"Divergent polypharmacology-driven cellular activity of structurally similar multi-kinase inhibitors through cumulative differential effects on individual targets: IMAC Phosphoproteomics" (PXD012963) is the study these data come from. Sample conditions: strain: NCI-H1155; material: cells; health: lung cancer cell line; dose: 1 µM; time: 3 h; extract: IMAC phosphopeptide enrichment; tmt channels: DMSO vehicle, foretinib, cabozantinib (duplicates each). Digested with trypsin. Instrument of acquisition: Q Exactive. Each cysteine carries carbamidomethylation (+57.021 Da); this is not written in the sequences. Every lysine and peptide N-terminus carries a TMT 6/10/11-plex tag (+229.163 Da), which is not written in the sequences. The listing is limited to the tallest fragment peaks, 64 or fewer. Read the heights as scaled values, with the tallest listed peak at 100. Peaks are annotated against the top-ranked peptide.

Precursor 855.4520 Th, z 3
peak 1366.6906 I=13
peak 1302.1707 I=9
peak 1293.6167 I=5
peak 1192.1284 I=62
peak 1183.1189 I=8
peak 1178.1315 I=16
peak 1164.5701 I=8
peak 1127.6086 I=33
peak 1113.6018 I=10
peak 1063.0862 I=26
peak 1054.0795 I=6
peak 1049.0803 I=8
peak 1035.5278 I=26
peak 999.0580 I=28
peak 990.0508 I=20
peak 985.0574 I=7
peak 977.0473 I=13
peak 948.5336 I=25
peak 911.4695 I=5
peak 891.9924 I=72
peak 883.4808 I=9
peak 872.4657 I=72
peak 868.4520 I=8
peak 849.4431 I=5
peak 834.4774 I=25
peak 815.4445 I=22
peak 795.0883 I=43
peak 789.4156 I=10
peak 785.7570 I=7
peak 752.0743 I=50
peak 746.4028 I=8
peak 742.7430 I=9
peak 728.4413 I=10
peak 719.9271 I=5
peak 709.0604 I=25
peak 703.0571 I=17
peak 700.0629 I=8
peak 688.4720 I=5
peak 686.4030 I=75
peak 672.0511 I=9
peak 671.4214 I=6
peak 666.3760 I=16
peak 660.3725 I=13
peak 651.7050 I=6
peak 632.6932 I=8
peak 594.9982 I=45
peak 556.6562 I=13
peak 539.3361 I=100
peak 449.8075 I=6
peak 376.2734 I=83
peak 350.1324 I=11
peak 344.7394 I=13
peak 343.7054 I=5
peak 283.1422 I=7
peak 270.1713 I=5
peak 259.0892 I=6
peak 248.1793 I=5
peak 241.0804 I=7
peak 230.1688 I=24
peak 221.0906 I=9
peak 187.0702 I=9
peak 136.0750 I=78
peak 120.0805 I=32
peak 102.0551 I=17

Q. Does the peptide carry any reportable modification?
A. No modification to report.

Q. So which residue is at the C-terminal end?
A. Tyrosine [Y].

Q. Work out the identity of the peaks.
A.
mz,ion
136.0750,Imm-Y
891.9924,b11++
1192.1284,b16++
1127.6086,b15++
999.0580,b13++
1063.0862,b14++
948.5336,b12++
834.4774,b10++
230.1688,whole tag
990.0508,b13-H2O++
102.0551,Imm-E
344.7394,b2++
728.4413,b8++
883.4808,b11-NH3++
1183.1189,b16-H2O++
449.8075,b4++
1054.0795,b14-H2O++
671.4214,b7++
849.4431,precursor-H2O+++
719.9271,b8-NH3++
688.4720,b2

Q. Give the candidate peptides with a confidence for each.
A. TKPIWTRNPDDITQEEY, very strong, 99%